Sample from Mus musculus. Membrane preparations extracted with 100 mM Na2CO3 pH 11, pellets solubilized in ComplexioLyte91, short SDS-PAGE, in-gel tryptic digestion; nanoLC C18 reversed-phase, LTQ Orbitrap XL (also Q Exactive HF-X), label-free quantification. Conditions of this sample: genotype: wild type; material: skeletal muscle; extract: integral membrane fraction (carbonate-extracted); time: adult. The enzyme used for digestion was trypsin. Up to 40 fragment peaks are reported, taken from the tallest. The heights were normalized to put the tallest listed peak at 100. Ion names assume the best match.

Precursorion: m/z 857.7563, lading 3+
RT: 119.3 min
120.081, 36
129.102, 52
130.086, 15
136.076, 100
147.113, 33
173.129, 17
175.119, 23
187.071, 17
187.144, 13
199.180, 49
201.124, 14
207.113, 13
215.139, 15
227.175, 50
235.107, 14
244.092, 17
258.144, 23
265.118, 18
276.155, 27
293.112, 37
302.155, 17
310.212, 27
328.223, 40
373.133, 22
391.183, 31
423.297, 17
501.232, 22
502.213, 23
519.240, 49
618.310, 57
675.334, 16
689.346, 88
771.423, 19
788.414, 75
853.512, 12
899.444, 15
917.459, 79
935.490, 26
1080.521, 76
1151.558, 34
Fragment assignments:
* 147.113 = y1+ +K
* 276.155 = y2+ +E
* 391.183 = y3+ +D
* 519.240 = y4+ +Q
* 618.310 = y5+ +V
* 689.346 = y6+ +A
* 788.414 = y7+ +V
* 917.459 = y8+ +E
* 1080.521 = y9+ +Y
* 1151.558 = y10+ +A
* 227.175 = b2+ +IL
* 328.223 = b3+ +T
* 935.490 = b8+
* 675.334 = b12++
* 129.102 = y1-H2O+
* 130.086 = y1-NH3+
* 258.144 = y2-H2O+
* 501.232 = y4-H2O+
* 502.213 = y4-NH3+
* 899.444 = y8-H2O+
* 310.212 = b3-H2O+
* 423.297 = b4-H2O+
* 199.180 = a2+
* 187.071 = internal-AD
* 187.144 = internal-LT-CO
* 207.113 = internal-AY-CO
* 215.139 = internal-LT
* 235.107 = internal-AY
* 244.092 = internal-QD
* 265.118 = internal-YE-CO
* 293.112 = internal-YE
* 373.133 = internal-QDE
* 136.076 = Imm-Y
Best candidate: ILTINKC[Trioxidation]TLADDAAYEVAVQDEK (medium, 80%); else anything else (very low, 20%)
Measured neutral mass: 2570.247 Da